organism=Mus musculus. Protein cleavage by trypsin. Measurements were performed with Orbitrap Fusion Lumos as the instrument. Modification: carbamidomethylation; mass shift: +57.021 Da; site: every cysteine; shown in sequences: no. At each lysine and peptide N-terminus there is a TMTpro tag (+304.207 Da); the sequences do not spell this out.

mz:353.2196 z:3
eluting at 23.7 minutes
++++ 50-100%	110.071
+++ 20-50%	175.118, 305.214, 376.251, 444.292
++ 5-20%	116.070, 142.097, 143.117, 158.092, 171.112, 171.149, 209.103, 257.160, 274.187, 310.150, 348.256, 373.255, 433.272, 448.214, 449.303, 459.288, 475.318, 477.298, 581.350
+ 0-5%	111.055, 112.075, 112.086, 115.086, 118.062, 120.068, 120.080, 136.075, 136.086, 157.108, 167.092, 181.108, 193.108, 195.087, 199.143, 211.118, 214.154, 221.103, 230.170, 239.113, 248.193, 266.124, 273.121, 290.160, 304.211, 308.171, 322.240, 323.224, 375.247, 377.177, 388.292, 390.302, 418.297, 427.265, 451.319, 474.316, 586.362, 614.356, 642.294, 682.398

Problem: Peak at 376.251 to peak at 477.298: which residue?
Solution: Observed 101.047, residue mass 101.048, matched to threonine (T).

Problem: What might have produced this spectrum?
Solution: ATHAVVR, firm

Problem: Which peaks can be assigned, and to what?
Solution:
ion	m/z
immonium H	110.071
immonium R-NH3	112.086
internal AV-CO	143.117
y1-H2O	157.108
y1-NH3	158.092
internal AV	171.112
internal VV-CO	171.149
y1	175.118
internal HA-CO	181.108
internal VV	199.143
internal HA	209.103
internal TH-CO	211.118
internal TH-H2O	221.103
internal TH	239.113
y2-NH3	257.160
y2	274.187
intact tag	305.214
internal HAV	308.171
internal THA	310.150
a1	348.256
y3	373.255
b1	376.251
y4-NH3	427.265
y4	444.292
a2	449.303
b2-H2O	459.288
b2	477.298
y5	581.350
a3	586.362
b3	614.356
y6	682.398

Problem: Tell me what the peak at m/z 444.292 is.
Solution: At m/z 444.292 the ion is y4, which denotes the last 4 residues (AVVR), charge 1+.

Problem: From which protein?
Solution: N(G),N(G)-dimethylarginine dimethylaminohydrolase 1 (Ddah1, Q9CWS0), residues 13 to 19.